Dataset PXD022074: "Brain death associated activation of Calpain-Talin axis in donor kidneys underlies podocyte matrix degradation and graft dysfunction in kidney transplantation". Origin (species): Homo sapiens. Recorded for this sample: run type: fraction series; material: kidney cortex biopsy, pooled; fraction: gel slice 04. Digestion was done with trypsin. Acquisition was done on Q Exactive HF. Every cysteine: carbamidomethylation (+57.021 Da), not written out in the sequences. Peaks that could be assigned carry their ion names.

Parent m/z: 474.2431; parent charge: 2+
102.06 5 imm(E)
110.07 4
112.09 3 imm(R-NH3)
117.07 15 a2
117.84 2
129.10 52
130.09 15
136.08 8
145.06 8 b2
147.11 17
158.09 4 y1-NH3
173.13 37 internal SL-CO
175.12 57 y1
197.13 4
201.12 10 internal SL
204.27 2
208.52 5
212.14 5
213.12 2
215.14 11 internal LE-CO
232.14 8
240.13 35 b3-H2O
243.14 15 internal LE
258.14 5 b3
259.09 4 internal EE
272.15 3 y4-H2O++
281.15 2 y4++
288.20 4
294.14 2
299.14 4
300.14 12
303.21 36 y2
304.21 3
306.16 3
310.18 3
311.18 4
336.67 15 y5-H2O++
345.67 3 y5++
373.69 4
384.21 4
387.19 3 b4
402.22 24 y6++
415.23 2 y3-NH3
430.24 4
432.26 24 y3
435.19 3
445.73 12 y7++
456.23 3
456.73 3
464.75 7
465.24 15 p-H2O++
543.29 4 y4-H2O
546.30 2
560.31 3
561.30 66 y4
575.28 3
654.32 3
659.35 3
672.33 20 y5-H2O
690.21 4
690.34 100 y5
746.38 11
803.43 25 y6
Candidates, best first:
  GSLEEEKR (99%)
Modifications: none
Monoisotopic mass: 946.4720 Da
Precursor mass error: -0.3 ppm
Backbone bonds with an ion: 7 of 7
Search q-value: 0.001
Protein's organism: Homo sapiens
Order taken from the database: none